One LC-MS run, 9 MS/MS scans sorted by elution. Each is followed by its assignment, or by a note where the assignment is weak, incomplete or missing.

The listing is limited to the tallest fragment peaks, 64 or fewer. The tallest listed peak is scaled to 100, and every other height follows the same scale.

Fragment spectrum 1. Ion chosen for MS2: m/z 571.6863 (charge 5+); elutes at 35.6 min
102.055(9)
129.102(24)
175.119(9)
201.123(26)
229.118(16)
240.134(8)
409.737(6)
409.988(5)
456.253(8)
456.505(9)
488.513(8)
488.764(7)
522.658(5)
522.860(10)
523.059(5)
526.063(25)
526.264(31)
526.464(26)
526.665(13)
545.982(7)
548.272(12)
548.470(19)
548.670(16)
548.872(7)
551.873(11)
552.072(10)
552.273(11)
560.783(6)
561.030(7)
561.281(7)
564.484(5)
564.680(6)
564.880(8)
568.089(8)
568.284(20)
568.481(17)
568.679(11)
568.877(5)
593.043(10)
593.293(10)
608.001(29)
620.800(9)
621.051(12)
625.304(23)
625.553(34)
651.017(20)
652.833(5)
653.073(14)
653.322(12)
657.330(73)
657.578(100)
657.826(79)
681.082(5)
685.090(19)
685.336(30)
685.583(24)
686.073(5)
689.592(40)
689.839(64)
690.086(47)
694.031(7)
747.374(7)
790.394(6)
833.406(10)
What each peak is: Imm-E (102.055) | y1 (175.119) | a2 (201.123) | b2 (229.118) | y21 5+ (526.063) | y21 5+ isotope (526.264) | y21 5+ 2nd isotope (526.464) | y21 5+ 3rd isotope (526.665) | y13 3+ (545.982) | y22 5+ (551.873) | y22 5+ isotope (552.072) | y22 5+ 2nd isotope (552.273) | precursor-H2O 5+ (568.089) | precursor-NH3 5+ (568.284) | precursor-NH3 5+ isotope (568.481) | precursor-NH3 5+ 2nd isotope (568.679) | precursor-NH3 5+ 3rd isotope (568.877) | y15 3+ (608.001) | y16 3+ (651.017) | y17 3+ (694.031) | y18 3+ (747.374) | y19 3+ (790.394) | y20 3+ (833.406)
Shortlist:
#1 VEKEEC[Carbamidomethyl]EEGEIPRPRPRPQHPER (90%)
Modified residues: carbamidomethylation on C6; Theoretical neutral mass: 2853.3940 Da; Share of listed intensity explained: 30%; Neutral mass: 2853.395 Da; Residues the ladder does not order: G9-E10, I11-E22

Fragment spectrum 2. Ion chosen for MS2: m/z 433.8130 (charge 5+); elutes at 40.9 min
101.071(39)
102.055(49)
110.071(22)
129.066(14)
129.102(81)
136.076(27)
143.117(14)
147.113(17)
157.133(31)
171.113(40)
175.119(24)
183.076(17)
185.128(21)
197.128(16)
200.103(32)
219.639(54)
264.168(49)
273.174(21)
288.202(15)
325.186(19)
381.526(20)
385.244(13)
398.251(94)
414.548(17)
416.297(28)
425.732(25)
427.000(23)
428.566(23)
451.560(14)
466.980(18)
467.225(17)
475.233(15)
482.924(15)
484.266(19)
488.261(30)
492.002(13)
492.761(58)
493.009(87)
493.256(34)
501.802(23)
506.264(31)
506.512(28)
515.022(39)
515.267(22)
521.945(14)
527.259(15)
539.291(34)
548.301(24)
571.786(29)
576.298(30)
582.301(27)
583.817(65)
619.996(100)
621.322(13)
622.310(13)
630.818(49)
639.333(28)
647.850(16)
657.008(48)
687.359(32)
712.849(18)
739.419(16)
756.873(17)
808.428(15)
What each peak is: Imm-E (102.055) | Imm-H (110.071) | y1-H2O (129.102) | Imm-Y (136.076) | y1 (147.113) | y3 2+ (219.639) | y10 3+ (381.526) | y11 3+ (414.548) | y10 2+ (571.786) | y11 2+ (621.322) | y16 3+ (622.310)
Shortlist:
#1 NSVHLEDEVSKETSGDYKK (90%)
Modified residues: none; Theoretical neutral mass: 2164.0284 Da; Share of listed intensity explained: 18%; Neutral mass: 2164.029 Da; Residues the ladder does not order: N1-V3, H4-E8, S10-D16, Y17-K18

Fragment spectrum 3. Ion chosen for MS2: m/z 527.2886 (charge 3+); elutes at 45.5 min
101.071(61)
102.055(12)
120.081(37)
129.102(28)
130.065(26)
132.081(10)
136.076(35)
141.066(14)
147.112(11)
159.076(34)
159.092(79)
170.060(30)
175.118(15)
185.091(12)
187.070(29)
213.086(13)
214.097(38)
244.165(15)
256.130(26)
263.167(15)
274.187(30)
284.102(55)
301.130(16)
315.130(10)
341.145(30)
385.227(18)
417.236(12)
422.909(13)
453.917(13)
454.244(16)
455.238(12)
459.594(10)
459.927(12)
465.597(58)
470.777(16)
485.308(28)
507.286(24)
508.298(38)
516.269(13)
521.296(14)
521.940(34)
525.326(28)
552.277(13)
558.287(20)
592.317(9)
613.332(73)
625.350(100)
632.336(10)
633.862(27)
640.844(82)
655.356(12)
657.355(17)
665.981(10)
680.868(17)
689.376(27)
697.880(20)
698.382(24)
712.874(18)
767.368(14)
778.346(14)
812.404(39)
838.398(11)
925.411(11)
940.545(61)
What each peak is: y1 (175.118) | b2 (185.091) | b3 (256.130) | y10 2+ (521.296) | y12 2+ (613.332) | y6-H2O (655.356) | y14-H2O 2+ (689.376) | y14 2+ (698.382)
Shortlist:
#1 SPAVPSPTAVSTGRPR (90%)
Modified residues: none; Theoretical neutral mass: 1578.8478 Da; Share of listed intensity explained: 12%; Neutral mass: 1578.844 Da; Residues the ladder does not order: S1-P2, P5-S6, P7-P15

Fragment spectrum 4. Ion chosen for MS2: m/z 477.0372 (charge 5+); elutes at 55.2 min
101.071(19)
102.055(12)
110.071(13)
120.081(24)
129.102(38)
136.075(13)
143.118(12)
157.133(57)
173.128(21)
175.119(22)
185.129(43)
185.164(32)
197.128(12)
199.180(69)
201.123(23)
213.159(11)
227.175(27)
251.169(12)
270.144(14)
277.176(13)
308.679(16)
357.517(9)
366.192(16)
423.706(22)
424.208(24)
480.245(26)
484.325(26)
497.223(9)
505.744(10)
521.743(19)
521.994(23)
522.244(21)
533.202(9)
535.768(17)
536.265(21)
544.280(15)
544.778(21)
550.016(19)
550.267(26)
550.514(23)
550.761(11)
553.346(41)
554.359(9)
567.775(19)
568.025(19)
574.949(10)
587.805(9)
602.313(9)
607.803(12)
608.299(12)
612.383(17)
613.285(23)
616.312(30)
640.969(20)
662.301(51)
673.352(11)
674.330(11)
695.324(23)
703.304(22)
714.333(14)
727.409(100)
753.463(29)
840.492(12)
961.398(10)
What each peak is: Imm-Q (101.071) | Imm-H (110.071) | a2 (157.133) | y1 (175.119) | b2 (185.129) | y15 3+ (574.949) | y16 3+ (613.285) | y17 3+ (662.301) | y18 3+ (695.324) | y6 (714.333) | y8 (961.398)
Shortlist:
#1 IALVM[Oxidation]DGRGHLQISC[Carbamidomethyl]PHMSSR (90%)
Modified residues: oxidation on M5 and carbamidomethylation on C15; Theoretical neutral mass: 2380.1562 Da; Share of listed intensity explained: 21%; Neutral mass: 2380.150 Da; Residues the ladder does not order: I1-A2, G7-I13, S14-C15, P16-S20

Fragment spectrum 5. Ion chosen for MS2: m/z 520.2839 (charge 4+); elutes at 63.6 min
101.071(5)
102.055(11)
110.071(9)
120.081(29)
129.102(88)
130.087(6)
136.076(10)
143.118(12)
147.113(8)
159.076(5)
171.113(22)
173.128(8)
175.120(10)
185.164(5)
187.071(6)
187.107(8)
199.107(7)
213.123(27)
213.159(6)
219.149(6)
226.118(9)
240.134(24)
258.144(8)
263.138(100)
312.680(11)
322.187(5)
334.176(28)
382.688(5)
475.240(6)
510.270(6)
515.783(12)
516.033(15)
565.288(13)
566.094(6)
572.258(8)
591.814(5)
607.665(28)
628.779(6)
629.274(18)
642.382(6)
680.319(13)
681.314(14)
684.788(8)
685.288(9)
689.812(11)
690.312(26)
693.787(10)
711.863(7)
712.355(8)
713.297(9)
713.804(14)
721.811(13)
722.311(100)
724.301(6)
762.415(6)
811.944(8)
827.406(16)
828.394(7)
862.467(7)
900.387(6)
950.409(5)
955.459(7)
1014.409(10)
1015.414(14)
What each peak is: a1 (102.055) | Imm-F (120.081) | y1-H2O (129.102) | y1-NH3 (130.087) | y1 (147.113) | b2-H2O (240.134) | b2 (258.144) | y5 2+ (312.680) | precursor-H2O 4+ (515.783) | precursor-NH3 4+ (516.033) | y10 2+ (591.814) | y16 3+ (607.665) | y13 2+ (762.415) | y14 2+ (811.944) | y15 2+ (862.467) | y8 (955.459)
Shortlist:
#1 EKPTVELVKVTDDMKAFK (90%)
Modified residues: none; Theoretical neutral mass: 2077.1129 Da; Share of listed intensity explained: 29%; Neutral mass: 2077.106 Da; Residues the ladder does not order: E1-K2, E6-V8, K9-V10, T11-D13, M14-F17

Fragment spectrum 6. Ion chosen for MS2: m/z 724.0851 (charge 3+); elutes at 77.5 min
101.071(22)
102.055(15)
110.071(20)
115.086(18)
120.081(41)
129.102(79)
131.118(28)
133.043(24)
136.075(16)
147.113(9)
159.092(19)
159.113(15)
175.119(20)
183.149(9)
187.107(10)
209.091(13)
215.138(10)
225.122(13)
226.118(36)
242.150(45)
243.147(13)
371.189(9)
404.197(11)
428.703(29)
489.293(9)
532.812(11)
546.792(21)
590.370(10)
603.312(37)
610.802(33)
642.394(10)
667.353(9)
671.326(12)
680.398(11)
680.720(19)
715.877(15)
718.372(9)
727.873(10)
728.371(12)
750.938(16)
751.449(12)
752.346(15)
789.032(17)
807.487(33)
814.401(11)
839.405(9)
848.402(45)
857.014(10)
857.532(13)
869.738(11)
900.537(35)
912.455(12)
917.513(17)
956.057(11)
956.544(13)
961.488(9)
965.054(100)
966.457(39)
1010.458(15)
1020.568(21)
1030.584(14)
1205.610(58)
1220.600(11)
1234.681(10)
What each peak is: Imm-Q (101.071) | Imm-E (102.055) | y1-H2O (129.102) | y1 (147.113) | b2-NH3 (225.122) | b2 (242.150) | b3 (371.189) | y13 2+ (750.938) | y14 2+ (807.487) | y15 2+ (857.014) | y16 2+ (900.537) | y17-H2O 2+ (956.057) | y17-NH3 2+ (956.544) | y17 2+ (965.054) | y18-NH3 2+ (1020.568)
Shortlist:
#1 LQESVIVEISKEQIRALSK (90%)
Modified residues: none; Theoretical neutral mass: 2169.2369 Da; Share of listed intensity explained: 33%; Neutral mass: 2169.233 Da; Residues the ladder does not order: L1-Q2, V7-S18

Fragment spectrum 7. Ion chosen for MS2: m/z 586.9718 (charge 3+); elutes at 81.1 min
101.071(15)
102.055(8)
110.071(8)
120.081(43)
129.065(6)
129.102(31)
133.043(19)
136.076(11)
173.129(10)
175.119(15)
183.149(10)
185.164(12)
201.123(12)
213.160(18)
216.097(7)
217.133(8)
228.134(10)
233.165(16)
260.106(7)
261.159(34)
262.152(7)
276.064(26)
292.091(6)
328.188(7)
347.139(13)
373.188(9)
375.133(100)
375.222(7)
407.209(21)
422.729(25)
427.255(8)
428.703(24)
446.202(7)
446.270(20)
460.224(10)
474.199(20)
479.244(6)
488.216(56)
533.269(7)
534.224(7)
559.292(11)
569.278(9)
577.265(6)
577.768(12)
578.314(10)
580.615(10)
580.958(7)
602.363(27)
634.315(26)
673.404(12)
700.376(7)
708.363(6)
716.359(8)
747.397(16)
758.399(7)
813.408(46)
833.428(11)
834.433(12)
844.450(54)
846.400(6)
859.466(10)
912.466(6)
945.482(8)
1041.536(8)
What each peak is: Imm-Q (101.071) | Imm-E (102.055) | a1 (133.043) | y1 (175.119) | b2 (276.064) | internal-DVI (328.188) | a3 (347.139) | b3 (375.133) | y7 2+ (422.729) | internal-DVIV (427.255) | a4 (460.224) | b4 (488.216) | y4 (533.269) | b5-H2O (569.278) | y5 (634.315) | y6 (747.397) | y7 (844.450) | y9-H2O (1041.536)
Shortlist:
#1 C[Carbamidomethyl]DVIVINTPLTEQTR (99%)
Modified residues: carbamidomethylation on C1; Theoretical neutral mass: 1757.8982 Da; Share of listed intensity explained: 41%; Neutral mass: 1757.894 Da; Residues the ladder does not order: C1-D2, V5-T8, E12-T14

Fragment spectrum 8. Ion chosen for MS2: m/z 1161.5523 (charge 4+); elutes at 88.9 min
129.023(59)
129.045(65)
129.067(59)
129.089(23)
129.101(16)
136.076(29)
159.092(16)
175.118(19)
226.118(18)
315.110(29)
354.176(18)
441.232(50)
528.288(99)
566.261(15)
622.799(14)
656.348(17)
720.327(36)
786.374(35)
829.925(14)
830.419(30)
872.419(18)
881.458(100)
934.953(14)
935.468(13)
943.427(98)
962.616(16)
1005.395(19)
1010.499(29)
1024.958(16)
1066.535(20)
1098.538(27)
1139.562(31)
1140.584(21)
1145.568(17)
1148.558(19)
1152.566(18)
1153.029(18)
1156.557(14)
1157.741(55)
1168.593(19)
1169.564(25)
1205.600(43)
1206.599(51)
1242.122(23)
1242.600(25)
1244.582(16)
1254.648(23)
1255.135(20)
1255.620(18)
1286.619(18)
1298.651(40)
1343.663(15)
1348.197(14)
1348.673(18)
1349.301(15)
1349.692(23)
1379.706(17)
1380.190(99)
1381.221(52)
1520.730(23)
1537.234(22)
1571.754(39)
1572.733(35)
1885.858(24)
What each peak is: Imm-Y (136.076) | y1 (175.118) | internal-PGC[Carbamidomethyl] (315.110) | internal-PQQ (354.176) | y7 2+ (441.232) | y4 (528.288) | y5 (656.348) | y13 2+ (786.374) | y7 (881.458) | y16 2+ (943.427) | y8 (1010.499) | y17 2+ (1024.958) | y10 (1286.619) | y13 (1571.754) | y16 (1885.858)
Shortlist:
#1 RPSYTNGPQEIYIQQGKGIFGM[Oxidation]IYPGC[Carbamidomethyl]PSTFEEPQQPQQR (90%)
Modified residues: oxidation on M22 and carbamidomethylation on C27; Theoretical neutral mass: 4642.2009 Da; Share of listed intensity explained: 32%; Neutral mass: 4642.180 Da; Residues the ladder does not order: R1-I23, P25-C27, P28-T30, F31-E32, P34-Q35, P37-Q39

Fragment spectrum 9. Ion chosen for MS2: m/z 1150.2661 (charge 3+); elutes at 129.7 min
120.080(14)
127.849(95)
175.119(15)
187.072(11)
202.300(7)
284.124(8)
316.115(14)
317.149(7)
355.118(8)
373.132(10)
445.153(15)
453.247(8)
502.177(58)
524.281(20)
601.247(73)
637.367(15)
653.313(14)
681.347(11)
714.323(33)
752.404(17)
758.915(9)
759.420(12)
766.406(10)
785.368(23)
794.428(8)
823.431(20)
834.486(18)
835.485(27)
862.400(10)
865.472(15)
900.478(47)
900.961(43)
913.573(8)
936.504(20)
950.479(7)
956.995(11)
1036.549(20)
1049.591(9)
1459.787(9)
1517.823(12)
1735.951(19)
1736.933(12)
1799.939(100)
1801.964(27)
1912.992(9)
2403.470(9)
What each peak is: y1 (175.119) | b2 (187.072) | internal-PGE (284.124) | b3 (316.115) | internal-GEEG (373.132) | b4 (445.153) | internal-PAAAAA (453.247) | b5 (502.177) | b6 (601.247) | b7 (714.323) | y13 2+ (758.915) | y13 2+ isotope (759.420) | b8 (785.368) | y14 2+ (823.431) | y16 2+ (900.478) | y8 (913.573) | y16-CH4SO (1735.951) | y16 (1799.939) | y17 (1912.992)
Shortlist:
#1 [Acetyl]-SGEEGVIAVEPAAAAAAIPGEPMDIM[Oxidation]TALQLVLR (50%)
#2 [Acetyl]-SGEEGVIAVEPAAAAAAIPGEPM[Oxidation]DIMTALQLVLR (40%)
Too few site-determining ions to place the modification firmly.
Neutral mass: 3447.776 Da

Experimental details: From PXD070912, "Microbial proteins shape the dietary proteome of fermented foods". Digestion: trypsin. Acquisition: HCD on Orbitrap Exploris 480.